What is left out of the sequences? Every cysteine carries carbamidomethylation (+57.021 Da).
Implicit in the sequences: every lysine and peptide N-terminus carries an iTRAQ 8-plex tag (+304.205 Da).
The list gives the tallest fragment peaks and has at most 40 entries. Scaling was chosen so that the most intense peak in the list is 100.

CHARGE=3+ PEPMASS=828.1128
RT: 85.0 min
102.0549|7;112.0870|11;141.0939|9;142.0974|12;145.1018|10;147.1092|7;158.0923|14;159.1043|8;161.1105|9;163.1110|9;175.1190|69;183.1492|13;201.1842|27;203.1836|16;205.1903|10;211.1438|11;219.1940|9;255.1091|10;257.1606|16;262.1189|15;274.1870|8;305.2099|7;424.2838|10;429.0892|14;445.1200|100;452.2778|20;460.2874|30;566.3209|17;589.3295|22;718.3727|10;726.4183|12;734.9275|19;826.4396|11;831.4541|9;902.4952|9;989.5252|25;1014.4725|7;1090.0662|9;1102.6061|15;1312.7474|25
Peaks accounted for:
y1 175.12
y2 274.19
y4 460.29
y5 589.33
y6 718.37
y7 831.45
y8 902.50
y9 989.53
y10 1102.61
y12 1312.75
y13++ 734.93
b1 452.28
b2 566.32
b6 1014.47
b12++ 826.44
y1-NH3 158.09
y2-NH3 257.16
y13-NH3++ 726.42
a1 424.28
int. PL-CO 183.15
int. PL 211.14
int. NF 262.12
imm E 102.05
imm R-NH3 112.09
whole tag 305.21
Peptide: FNFDADRPLLSALEESVVR, near certain, 99%
Modifications: only the fixed ones | Formula: C104[13C]7H176N29[15N]O34 | Monoisotopic mass: 2481.3170 Da | Precursor mass error: -0.2 ppm | Bonds covered: 13 of 18 | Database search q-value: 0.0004 | Order not fixed by the main ion series: F3-D6, P8-L9, S16-V17

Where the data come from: Organism(s): Rattus rattus. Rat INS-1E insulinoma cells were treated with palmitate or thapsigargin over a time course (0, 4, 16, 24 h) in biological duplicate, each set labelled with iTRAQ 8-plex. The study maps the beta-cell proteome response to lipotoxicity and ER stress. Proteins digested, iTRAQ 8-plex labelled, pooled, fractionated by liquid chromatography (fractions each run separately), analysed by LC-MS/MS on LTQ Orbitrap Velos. The sample: material: INS-1E insulinoma cells; strain: INS-1E. The peptides come from proteins digested with trypsin. Precursors were fragmented using HCD; instrument: LTQ Orbitrap Velos.